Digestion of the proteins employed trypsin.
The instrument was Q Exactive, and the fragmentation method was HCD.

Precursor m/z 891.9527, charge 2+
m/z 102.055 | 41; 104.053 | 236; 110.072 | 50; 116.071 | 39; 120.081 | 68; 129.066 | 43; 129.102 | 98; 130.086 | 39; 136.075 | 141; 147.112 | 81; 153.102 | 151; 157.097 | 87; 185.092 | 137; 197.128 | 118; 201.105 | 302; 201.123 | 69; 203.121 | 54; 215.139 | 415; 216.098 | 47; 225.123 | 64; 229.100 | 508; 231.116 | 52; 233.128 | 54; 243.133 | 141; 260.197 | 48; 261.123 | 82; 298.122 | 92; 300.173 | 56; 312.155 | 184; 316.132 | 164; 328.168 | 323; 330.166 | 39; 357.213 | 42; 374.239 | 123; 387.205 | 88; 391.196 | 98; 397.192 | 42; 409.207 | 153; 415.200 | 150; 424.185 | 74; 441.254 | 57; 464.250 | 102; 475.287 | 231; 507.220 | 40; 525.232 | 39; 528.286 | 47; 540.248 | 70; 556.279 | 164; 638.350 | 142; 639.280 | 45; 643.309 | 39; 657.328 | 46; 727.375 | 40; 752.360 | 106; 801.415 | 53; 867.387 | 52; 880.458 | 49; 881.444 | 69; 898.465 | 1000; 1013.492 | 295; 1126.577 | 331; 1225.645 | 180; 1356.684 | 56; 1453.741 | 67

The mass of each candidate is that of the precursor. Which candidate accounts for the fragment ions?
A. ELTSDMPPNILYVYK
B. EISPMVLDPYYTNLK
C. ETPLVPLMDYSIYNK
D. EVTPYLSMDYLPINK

The peptide is EISPMVLDPYYTNLK (B). b and y ions that find a matching peak: 2 for A, 16 for B, 1 for C and 6 for D.

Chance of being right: 0.99
Peak assignments: 147.112: y1; 260.197: y2; 374.239: y3; 475.287: y4; 638.350: y5; 801.415: y6; 898.465: y7; 1013.492: y8; 1126.577: y9; 1225.645: y10; 1356.684: y11; 1453.741: y12; 727.375: y12^2; 243.133: b2; 330.166: b3; 657.328: b6; 129.102: y1-H2O; 130.086: y1-NH3; 357.213: y3-NH3; 880.458: y7-H2O; 881.444: y7-NH3; 225.123: b2-H2O; 312.155: b3-H2O; 409.207: b4-H2O; 540.248: b5-H2O; 102.055: a1; 215.139: a2; 157.097: int. SP-CO; 185.092: int. SP; 201.105: int. PM-CO; 201.123: int. IS; 203.121: int. MV-CO; 216.098: int. TN; 229.100: int. PM; 231.116: int. MV; 233.128: int. PY-CO; 261.123: int. PY; 298.122: int. SPM-H2O; 316.132: int. SPM; 328.168: int. PMV; 415.200: int. SPMV; 424.185: int. PYY; 441.254: int. PMVL; 525.232: int. PYYT; 556.279: int. PMVLD; 639.280: int. PYYTN; 752.360: int. PYYTNL; 104.053: imm(M); 136.075: imm(Y)